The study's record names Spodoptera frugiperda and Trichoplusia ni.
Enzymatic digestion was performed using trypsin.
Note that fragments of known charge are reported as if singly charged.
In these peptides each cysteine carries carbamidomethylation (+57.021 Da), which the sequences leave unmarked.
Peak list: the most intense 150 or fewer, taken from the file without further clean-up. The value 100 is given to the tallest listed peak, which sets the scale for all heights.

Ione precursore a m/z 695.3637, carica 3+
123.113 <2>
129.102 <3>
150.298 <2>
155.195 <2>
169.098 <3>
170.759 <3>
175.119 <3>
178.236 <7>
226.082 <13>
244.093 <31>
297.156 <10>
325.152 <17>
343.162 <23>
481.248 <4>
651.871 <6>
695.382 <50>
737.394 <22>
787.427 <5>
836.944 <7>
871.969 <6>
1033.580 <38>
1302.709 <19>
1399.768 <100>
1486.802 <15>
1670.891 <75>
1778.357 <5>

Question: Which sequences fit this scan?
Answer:
1. ENVAPSSPPATPAKPAPAPER (secure)

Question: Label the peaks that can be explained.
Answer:
| m/z | ion |
|---|---|
| 175.119 | y1 |
| 737.394 | y7 |
| 1033.580 | y10 |
| 1302.709 | y13 |
| 1399.768 | y14 |
| 1486.802 | y15 |
| 787.427 | y16 2+ |
| 1670.891 | y17 |
| 244.093 | b2 |
| 343.162 | b3 |
| 226.082 | b2-H2O |
| 325.152 | b3-H2O |
| 169.098 | int(AP) |

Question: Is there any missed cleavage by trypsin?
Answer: None.